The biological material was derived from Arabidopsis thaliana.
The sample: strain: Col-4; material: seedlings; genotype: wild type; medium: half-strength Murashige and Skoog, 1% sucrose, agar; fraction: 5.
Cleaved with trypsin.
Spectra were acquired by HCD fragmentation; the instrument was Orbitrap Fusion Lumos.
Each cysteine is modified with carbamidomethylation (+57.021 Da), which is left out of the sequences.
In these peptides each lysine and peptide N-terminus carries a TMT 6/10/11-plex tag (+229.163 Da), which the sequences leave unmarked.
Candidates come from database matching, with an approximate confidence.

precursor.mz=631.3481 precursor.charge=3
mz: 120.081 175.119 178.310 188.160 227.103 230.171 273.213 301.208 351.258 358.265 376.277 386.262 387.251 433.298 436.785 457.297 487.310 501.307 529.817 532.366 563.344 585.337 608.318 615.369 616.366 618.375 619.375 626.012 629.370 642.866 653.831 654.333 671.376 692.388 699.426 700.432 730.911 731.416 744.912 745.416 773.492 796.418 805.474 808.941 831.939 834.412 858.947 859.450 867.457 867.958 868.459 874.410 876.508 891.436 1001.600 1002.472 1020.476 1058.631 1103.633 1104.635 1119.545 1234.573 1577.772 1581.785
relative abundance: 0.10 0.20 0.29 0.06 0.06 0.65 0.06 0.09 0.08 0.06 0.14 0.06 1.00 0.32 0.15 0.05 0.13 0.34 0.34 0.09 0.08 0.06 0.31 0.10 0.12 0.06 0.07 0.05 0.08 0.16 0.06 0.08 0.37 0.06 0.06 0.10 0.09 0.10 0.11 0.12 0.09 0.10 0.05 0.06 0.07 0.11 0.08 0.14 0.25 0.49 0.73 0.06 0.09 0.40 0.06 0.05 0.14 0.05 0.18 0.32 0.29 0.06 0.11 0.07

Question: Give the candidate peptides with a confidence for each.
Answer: AKDVEGPEGFQTR
Chance of being right: 99%
Runners-up: n/a

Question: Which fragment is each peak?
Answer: b3++ = 387.25 | cleaved tag = 230.17 | y8 = 891.44 | b9++ = 671.38 | b6++ = 529.82 | b5++ = 501.31 | y5 = 608.32 | y10 = 1119.55 | y1 = 175.12 | b8++ = 642.87 | b4++ = 436.79 | y9 = 1020.48 | b10++ M+1 = 745.42 | y7 = 834.41 | b10++ = 744.91 | F immonium = 120.08 | y12++ = 796.42 | b3 = 773.49 | b1 = 301.21 | a1 = 273.21 | y11 = 1234.57 | b11++ = 808.94 | b5 = 1001.60 | y8-NH3 = 874.41 | PE internal = 227.10 | y9-H2O = 1002.47 | b6 = 1058.63